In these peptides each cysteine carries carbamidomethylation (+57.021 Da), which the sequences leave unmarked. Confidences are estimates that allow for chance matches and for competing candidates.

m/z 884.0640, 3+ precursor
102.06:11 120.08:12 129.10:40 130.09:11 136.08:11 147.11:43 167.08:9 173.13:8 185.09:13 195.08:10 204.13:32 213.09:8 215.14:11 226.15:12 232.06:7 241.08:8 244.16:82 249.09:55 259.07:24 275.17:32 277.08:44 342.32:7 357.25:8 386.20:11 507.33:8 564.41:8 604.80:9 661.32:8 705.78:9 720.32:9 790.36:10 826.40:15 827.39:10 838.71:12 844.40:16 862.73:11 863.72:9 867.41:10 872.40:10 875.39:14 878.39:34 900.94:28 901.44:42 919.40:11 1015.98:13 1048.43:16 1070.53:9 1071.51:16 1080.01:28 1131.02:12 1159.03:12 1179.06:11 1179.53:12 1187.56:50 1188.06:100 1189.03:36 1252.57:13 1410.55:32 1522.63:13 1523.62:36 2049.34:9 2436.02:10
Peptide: M(ox)EGGTENDLRILEQEEEEEQAGK (99%)
PTMs: oxidation on M1 | Elemental formula: C106H172N30O47S | Bonds covered: 12 of 22 | Protein match: Serrate RNA effector molecule homolog (SRRT, Q9BXP5) | Location: 257-279 | Taxon: Homo sapiens | Stretches of unproven order: M1-E2, G4-T5, E6-D8, R10-Q14, E18-Q20
Annotation:
102.06	imm E
129.10	y1-H2O
130.09	y1-NH3
147.11	y1
204.13	y2
213.09	b2-CH4SO
249.09	a2
259.07	b2-H2O
275.17	y3
277.08	b2
386.20	y4-NH3
661.32	y6
790.36	y7
844.40	y14 2+
862.73	precursor-CH4SO 3+
878.39	precursor-NH3 3+
900.94	y15 2+
901.44	y15 2+ isotope
919.40	y8
1048.43	y9
1071.51	y18-NH3 2+
1080.01	y18 2+
1159.03	y20 2+
1179.06	y21-NH3 2+
1187.56	y21 2+
1188.06	y21 2+ isotope

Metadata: The biological source of the sample is Homo sapiens. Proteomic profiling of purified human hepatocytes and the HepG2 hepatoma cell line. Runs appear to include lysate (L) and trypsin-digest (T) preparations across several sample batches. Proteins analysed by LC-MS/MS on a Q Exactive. Sample details: method: Q Exactive, LC-MS/MS. The digesting enzyme was trypsin. Fragmented using HCD.